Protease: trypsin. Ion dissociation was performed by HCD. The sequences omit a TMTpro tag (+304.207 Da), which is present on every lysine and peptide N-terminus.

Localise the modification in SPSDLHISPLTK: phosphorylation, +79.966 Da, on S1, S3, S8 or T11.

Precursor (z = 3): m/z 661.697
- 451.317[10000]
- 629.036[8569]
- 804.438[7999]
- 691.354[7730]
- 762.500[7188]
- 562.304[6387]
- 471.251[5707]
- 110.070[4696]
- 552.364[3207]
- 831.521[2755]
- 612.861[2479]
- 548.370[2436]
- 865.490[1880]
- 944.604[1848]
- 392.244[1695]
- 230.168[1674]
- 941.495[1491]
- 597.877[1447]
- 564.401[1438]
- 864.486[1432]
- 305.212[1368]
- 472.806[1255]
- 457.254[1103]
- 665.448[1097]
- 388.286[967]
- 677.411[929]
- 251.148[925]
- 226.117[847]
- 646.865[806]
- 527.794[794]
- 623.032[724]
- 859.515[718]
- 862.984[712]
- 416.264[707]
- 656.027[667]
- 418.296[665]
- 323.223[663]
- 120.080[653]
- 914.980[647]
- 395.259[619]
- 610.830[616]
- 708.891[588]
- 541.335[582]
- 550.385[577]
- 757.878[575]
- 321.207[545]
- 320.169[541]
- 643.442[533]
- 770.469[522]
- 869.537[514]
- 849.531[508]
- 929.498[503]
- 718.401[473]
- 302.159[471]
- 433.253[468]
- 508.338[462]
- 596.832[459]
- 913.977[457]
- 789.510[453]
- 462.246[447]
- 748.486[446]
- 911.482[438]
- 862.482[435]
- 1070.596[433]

S8, not T11, is consistent with y2+ at 552.364, y3+ at 665.448 and y4+ at 762.500. Judged by b6++ at 471.251, b4+ at 691.354 and b5+ at 804.438, the fit is to S8 and not to S3. Compatible with b6++ at 471.251, b4+ at 691.354 and b5+ at 804.438: S8. Not compatible: S1. site: S8 | peptide: SPSDLHIS(ph)PLTK.

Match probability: 99%
Assigned peaks: imm(H) = 110.070 | internal-LH = 251.148 | whole tag = 305.212 | b1+ = 392.244 | y5-H3PO4++ = 416.264 | y1+ = 451.317 | b6-H2O++ = 462.246 | b6++ = 471.251 | y6-H3PO4++ = 472.806 | b7++ = 527.794 | y7-H3PO4++ = 541.335 | y2+ = 552.364 | b8-H3PO4++ = 562.304 | y8-H3PO4++ = 597.877 | b9-H3PO4++ = 610.830 | precursor-H3PO4+++ = 629.036 | y8++ = 646.865 | y3+ = 665.448 | b4+ = 691.354 | b11-H2O++ = 757.878 | y4+ = 762.500 | b5+ = 804.438 | y5-H3PO4+ = 831.521 | y5-H2O+ = 911.482 | y5+ = 929.498 | b6+ = 941.495 | y6-H3PO4+ = 944.604